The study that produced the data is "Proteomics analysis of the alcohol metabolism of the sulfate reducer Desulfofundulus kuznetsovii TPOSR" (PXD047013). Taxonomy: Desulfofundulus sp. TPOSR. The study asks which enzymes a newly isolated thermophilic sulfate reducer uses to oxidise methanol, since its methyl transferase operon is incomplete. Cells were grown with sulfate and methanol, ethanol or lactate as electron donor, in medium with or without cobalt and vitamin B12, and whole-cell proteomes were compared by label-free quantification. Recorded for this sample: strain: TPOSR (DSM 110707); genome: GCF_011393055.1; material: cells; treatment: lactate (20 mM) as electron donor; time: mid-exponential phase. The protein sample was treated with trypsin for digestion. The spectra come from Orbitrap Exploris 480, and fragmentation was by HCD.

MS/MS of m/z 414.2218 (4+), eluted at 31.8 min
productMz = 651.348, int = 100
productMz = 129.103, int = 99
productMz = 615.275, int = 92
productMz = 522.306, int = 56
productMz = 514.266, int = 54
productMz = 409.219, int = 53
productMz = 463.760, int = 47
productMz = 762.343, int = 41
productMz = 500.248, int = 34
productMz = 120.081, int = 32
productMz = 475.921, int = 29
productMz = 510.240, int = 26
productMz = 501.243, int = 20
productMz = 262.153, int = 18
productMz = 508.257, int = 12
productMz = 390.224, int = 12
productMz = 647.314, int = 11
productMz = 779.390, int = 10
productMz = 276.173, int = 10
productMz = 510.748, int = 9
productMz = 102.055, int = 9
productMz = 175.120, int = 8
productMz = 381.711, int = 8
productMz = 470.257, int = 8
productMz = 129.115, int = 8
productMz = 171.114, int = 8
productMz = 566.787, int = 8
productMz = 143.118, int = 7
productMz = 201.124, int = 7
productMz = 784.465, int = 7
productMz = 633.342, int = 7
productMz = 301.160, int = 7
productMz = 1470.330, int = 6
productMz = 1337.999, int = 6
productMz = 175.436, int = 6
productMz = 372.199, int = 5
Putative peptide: LDERVDFKELFSR, firm
Formula: C74H116N20O23; Calculated monoisotopic mass: 1652.8522 Da; Error: +3.5 ppm; Cleavages seen: 9 of 12; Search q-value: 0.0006; Protein match: Small integral membrane protein (SAMN02745219_02203, A0A1M6I550); Location: 55-67; Residues whose order the peaks leave open: L1-D2, E3-R4, V5-D6
Annotated peaks:
- 651.348: y5
- 522.306: y4
- 514.266: b4
- 409.219: y3
- 463.760: y7(2+)
- 500.248: int(DERV)
- 120.081: imm. F
- 475.921: y11(3+)
- 262.153: y2
- 390.224: y6(2+)
- 276.173: int(FK)
- 102.055: imm. E
- 175.120: y1
- 381.711: y6-NH3(2+)
- 129.115: imm. R
- 566.787: b9(2+)
- 201.124: a2
- 633.342: y5-H2O